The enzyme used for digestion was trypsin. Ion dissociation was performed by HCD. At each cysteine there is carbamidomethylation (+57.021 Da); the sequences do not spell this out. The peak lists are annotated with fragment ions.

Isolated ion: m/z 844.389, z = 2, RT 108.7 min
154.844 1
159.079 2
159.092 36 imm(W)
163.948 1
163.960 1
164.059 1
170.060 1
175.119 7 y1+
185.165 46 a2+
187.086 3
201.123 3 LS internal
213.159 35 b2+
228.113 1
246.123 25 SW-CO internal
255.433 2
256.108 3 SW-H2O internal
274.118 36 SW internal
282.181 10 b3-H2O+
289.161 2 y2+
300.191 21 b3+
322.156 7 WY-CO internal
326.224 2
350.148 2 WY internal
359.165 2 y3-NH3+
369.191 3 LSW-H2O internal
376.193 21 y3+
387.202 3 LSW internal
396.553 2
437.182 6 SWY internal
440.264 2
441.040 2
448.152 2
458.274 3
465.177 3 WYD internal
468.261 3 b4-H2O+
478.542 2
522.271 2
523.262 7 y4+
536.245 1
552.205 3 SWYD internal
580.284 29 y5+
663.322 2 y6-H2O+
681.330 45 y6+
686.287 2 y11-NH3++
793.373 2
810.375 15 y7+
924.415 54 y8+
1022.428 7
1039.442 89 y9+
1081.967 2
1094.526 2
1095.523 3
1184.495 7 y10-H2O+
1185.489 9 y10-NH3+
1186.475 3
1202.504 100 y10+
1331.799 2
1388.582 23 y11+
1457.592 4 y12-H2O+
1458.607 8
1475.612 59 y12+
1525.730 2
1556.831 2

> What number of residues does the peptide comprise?
A total of 14 residues.

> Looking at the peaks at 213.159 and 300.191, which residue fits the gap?
The peaks are 87.032 apart, matching serine (S) with residue mass 87.032.

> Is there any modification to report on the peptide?
No modifications to list.

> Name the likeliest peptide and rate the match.
VLSWYDNETGFSNR [high]

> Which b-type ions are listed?
b2 and b3.

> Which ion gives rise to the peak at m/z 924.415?
m/z 924.415 corresponds to y8+, i.e. the last 8 residues (NETGFSNR), charge 1+.

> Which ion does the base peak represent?
The peak at m/z 1202.504 is y10+: the last 10 residues (YDNETGFSNR), charge 1+.